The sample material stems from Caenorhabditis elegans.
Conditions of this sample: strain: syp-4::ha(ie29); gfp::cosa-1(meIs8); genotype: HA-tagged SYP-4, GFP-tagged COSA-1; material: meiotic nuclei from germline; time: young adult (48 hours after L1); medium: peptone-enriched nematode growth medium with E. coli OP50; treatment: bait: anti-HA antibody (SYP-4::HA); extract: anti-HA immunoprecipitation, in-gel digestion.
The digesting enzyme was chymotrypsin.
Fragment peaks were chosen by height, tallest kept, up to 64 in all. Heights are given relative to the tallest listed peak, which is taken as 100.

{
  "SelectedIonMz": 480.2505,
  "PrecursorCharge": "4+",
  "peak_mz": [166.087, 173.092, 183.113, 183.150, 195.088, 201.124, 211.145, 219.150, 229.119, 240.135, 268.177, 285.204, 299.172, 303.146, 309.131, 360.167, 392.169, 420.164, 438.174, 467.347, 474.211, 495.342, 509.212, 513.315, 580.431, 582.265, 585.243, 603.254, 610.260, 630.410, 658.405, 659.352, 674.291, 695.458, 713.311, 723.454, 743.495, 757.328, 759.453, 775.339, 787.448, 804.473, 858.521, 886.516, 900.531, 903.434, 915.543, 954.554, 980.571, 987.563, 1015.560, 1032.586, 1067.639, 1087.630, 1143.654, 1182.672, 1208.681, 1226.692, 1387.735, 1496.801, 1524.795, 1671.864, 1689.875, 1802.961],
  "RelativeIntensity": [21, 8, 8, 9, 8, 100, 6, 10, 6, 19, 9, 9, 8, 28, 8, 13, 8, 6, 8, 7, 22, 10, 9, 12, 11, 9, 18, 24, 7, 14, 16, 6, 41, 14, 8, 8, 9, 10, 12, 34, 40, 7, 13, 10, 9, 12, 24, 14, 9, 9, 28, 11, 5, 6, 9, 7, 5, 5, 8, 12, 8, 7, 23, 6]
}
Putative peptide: DLKRPIYEKTAENGHF - 99%
Molecular formula: C86H132N24O26
Error: -0.8 ppm
Bond coverage: 13 of 15
Precursor neutral mass: 1916.973 Da
Explained peaks:
- 166.087: y1
- 173.092: internal-TA
- 183.150: internal-PI-CO
- 195.088: internal-GH
- 201.124: a2
- 211.145: internal-PI
- 229.119: b2
- 285.204: internal-KR
- 303.146: y2
- 309.131: internal-NGH
- 360.167: y3
- 438.174: internal-ENGH
- 474.211: y4
- 495.342: internal-LKRP
- 513.315: b4
- 585.243: y5-H2O
- 603.254: y5
- 674.291: y6
- 695.458: a6
- 723.454: b6
- 757.328: y7-H2O
- 775.339: y7
- 858.521: a7
- 886.516: b7
- 903.434: y8
- 987.563: a8
- 1015.560: b8
- 1143.654: b9
- 1226.692: b10-H2O
- 1671.864: y14-H2O
- 1689.875: y14
- 1802.961: y15